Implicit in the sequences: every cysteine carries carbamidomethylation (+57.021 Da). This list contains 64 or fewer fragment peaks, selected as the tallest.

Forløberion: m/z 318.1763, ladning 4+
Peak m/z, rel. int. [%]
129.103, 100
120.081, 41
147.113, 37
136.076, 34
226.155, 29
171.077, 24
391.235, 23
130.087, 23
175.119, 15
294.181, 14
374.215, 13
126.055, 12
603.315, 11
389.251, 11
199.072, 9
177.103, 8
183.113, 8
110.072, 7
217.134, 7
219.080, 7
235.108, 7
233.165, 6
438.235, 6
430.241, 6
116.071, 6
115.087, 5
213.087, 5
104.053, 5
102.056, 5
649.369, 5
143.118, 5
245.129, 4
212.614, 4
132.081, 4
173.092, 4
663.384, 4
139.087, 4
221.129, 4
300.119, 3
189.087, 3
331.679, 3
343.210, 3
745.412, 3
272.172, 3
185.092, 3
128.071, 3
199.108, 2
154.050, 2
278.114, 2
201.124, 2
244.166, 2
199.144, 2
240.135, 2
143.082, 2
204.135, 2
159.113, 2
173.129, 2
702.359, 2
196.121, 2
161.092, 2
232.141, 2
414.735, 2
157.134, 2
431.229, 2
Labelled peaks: y1 = 147.113, y2 = 294.181, y3 = 391.235, y3^2+ = 196.121, y5 = 603.315, y7^2+ = 414.735, y1-H2O = 129.103, y1-NH3 = 130.087, b2-H2O = 199.072, b4-H2O^2+ = 212.614, b6-H2O = 649.369, b8-H2O^2+ = 431.229, a1 = 102.056, a2 = 189.087, internal-PKPD = 438.235, internal-PKPKPD = 663.384, imm(F) = 120.081
Shortlist:
1. ESPKPKPDPFK (99%)
Bonds covered: 5 of 10; Protein: A-kinase anchor protein 8 (Akap8, Q9DBR0); Location: 452-462; Measured neutral mass: 1268.676 Da; Residues the ladder does not order: E1-K4, P5-K6, P7-D8

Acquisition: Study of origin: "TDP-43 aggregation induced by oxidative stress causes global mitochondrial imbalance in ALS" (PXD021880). The sample material stems from Mus musculus. Digestion was done with trypsin. Instrument: Q Exactive HF. Processing: isotope clusters collapsed and converted to charge 1; other peaks left as measured.